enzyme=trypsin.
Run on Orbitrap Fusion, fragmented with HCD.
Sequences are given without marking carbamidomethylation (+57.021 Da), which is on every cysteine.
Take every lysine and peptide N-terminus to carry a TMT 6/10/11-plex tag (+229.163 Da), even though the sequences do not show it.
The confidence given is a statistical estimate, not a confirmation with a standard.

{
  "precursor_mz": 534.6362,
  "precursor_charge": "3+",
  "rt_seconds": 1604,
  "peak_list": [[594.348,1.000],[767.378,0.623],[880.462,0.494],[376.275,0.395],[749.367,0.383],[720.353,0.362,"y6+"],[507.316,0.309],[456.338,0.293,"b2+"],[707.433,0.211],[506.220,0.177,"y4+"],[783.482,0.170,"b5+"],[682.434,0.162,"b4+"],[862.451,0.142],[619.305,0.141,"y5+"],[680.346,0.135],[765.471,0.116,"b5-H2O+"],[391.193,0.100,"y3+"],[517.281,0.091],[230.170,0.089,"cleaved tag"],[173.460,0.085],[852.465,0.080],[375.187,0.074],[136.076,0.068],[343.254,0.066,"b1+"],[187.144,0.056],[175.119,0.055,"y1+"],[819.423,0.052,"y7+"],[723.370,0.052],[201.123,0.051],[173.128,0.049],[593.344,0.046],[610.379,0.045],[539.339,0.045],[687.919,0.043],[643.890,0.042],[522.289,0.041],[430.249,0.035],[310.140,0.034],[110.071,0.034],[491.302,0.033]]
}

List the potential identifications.
#1 LLPETVTIDSER - very high